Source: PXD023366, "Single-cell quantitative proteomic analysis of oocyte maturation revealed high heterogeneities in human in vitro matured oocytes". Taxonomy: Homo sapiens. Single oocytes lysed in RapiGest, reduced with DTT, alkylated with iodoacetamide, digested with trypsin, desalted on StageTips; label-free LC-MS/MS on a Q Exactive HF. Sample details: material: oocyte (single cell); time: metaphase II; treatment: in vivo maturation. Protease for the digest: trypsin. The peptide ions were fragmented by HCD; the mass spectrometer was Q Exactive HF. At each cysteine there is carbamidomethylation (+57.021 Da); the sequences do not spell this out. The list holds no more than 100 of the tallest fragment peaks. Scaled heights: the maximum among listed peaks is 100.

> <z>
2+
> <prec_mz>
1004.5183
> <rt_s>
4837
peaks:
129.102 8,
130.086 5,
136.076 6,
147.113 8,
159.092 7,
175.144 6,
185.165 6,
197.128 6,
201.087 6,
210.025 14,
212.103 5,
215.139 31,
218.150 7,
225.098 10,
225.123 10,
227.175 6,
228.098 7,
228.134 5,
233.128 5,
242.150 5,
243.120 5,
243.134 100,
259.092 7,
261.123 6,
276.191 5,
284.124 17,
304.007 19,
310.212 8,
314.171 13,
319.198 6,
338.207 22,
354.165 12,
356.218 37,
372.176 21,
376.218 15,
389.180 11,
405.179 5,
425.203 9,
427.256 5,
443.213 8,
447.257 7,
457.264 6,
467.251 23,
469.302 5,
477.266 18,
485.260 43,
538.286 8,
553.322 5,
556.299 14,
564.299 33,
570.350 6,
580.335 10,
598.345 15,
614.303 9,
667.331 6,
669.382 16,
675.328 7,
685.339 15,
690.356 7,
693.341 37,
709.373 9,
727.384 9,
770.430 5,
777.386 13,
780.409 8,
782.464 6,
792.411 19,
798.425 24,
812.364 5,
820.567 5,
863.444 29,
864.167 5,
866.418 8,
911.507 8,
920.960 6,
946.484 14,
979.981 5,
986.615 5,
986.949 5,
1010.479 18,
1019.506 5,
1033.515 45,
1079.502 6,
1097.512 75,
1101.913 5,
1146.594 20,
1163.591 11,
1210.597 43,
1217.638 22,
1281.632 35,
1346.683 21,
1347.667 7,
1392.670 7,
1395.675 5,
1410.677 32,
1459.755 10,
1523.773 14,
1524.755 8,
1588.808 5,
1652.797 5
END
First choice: ELLELEALSM[Oxidation]AVESTGTAK
Reliability: 99%
Modified residues: oxidation on M10 | Chemical formula: C85H146N20O33S | Explained intensity: 74% | Bond coverage: 17 of 18 | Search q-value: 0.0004 | Source protein: Major vault protein (MVP, Q14764) | Protein positions: 705-723 | Residues whose order the peaks leave open: E1-L2
Fragment matches: y1 = 147.113; y2 = 218.150; y3 = 319.198; y4 = 376.218; y5 = 477.266; y6 = 564.299; y7 = 693.341; y8 = 792.411; y9 = 863.444; y10 = 1010.479; y11 = 1097.512; y12 = 1210.597; y13 = 1281.632; y14 = 1410.677; y15 = 1523.773; y16 = 1652.797; b2 = 243.134; b3 = 356.218; b4 = 485.260; b5 = 598.345; b6 = 727.384; b7 = 798.425; b8 = 911.507; y1-H2O = 129.102; y1-NH3 = 130.086; y7-H2O = 675.328; y10-CH4SO = 946.484; y11-CH4SO = 1033.515; y11-H2O = 1079.502; y12-CH4SO = 1146.594; y13-CH4SO = 1217.638; y14-CH4SO = 1346.683; y14-H2O = 1392.670; y15-CH4SO = 1459.755; y16-CH4SO = 1588.808; b2-H2O = 225.123; b3-H2O = 338.207; b4-H2O = 467.251; b5-H2O = 580.335; b6-H2O = 709.373; b7-H2O = 780.409; a2 = 215.139; a4 = 457.264; a5 = 570.350; a7 = 770.430; internal EA = 201.087; internal LL = 227.175; internal LEA = 314.171; internal ELE-H2O = 354.165; internal ELE = 372.176; internal SM[Oxidation]AV = 405.179; internal LEAL = 427.256; internal ELEA = 443.213; internal LLEL = 469.302